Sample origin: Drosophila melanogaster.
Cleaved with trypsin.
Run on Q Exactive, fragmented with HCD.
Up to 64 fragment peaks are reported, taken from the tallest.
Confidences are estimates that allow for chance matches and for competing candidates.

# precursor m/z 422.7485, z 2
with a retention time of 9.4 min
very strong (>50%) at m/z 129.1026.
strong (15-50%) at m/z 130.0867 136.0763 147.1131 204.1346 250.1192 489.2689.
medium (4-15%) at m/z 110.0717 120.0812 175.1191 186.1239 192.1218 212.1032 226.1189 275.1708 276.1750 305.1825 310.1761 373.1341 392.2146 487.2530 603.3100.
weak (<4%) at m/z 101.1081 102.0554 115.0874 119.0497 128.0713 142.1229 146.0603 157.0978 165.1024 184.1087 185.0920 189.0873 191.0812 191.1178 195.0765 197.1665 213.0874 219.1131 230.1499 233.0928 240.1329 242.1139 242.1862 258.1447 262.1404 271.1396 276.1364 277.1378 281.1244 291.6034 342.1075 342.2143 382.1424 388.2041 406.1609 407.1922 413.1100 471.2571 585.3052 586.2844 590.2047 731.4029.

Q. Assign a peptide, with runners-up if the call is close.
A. LKNPSGTK
Conf.: 99%

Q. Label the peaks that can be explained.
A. y1 +K at 147.11, y3 +GT at 305.18, y4 +S at 392.21, y5 +P at 489.27, y6 +N at 603.31, y7 +K at 731.40, b2 +LK at 242.19, y1-H2O at 129.10, y1-NH3 at 130.09, y2-H2O at 230.15, y5-H2O at 471.26, y6-H2O at 585.31, y6-NH3 at 586.28, internal-PSG at 242.11, Imm-K at 101.11

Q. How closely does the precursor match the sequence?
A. Error +1.2 ppm vs. calculated m/z 422.7480.

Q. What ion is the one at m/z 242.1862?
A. The peak at m/z 242.1862 belongs to b2, i.e. the first 2 residues (LK), charge 1+.

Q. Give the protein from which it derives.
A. Apolipophorins (apolpp, Q9V496), residues 265 to 272; the same sequence is also encoded elsewhere (other genes: 1).